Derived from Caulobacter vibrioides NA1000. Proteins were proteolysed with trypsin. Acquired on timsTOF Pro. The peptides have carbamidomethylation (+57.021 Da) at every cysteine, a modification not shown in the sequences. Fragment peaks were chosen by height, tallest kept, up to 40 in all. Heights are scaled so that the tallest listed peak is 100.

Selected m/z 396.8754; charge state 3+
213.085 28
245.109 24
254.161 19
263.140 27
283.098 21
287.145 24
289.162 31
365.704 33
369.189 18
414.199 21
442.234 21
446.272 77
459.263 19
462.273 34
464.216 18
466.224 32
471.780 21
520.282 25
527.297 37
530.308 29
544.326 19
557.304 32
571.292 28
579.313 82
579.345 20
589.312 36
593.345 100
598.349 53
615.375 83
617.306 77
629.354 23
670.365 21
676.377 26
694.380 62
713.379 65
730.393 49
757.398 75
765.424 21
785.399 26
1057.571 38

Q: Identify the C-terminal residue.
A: Arginine, symbol R.

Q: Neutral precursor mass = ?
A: It is 1187.604 Da, since (m/z − 1.00728) × 3 gives that value.

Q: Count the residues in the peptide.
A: 10 amino acid residues.

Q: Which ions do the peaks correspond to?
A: 544.326 [y4], 615.375 [y5 +A], 730.393 [y6 +D], 365.704 [y6^2], 471.780 [y8^2 +VI], 1057.571 [y9 +D], 527.297 [y4-NH3], 598.349 [y5-NH3], 713.379 [y6-NH3], 520.282 [y9-H2O^2]

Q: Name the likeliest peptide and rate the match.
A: MDVIDAVNRR
Probability: 0.98

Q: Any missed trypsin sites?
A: 1 left uncut: after R9.

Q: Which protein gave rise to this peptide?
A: FMN-binding nitroreductase family enzyme (CCNA_00327, A0A0H3C5M4), residues 1 to 10.

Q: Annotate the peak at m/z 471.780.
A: The identity of the m/z 471.780 peak is y8^2: the last 8 residues (VIDAVNRR), charge 2+.